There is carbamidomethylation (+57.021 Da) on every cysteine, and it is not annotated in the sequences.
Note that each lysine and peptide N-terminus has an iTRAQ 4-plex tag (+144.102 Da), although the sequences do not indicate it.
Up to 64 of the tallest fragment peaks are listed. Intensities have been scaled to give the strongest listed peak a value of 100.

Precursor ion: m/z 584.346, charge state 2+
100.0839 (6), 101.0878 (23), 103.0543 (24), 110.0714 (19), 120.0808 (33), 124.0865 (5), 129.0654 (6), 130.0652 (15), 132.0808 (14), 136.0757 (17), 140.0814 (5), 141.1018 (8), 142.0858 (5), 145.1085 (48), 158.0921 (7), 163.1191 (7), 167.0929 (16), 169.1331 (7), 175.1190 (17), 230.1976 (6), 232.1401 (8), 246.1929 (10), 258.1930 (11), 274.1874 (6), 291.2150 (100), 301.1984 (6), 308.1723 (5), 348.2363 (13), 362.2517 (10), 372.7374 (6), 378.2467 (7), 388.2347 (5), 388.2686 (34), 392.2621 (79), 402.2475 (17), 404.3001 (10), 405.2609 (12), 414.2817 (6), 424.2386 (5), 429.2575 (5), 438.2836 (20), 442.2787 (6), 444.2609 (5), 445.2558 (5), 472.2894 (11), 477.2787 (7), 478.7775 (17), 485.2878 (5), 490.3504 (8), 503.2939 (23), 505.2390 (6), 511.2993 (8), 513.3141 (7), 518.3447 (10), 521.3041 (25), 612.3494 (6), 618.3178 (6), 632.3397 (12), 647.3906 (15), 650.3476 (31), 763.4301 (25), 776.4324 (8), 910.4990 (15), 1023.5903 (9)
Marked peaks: 291.2150 y1+, 392.2621 y2+, 521.3041 y3+, 650.3476 y4+, 763.4301 y5+, 910.4990 y6+, 258.1930 b1+, 405.2609 b2+, 518.3447 b3+, 647.3906 b4+, 776.4324 b5+, 274.1874 y1-NH3+, 503.2939 y3-H2O+, 632.3397 y4-H2O+, 230.1976 a1+, 490.3504 a3+, 120.0808 imm. F, 145.1085 tag ion
Proposed peptide: LFLEETK - confident, 99%
Modifications: only the fixed ones; Elemental formula: C49[13C]6H90N10[15N]2O15; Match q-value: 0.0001; Protein: Apolipoprotein B-100 (APOB, P04114); Residues: 2468-2474; Organism: Homo sapiens; Order not fixed by the main ion series: none

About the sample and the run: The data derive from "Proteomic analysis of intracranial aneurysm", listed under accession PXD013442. The analysed material came from Homo sapiens. Sample details: material: brain vessel tissue; groups in itraq mix: control and three intracranial aneurysm subgroups (pooled). The enzyme used for digestion was trypsin. These are HCD spectra acquired on LTQ Orbitrap.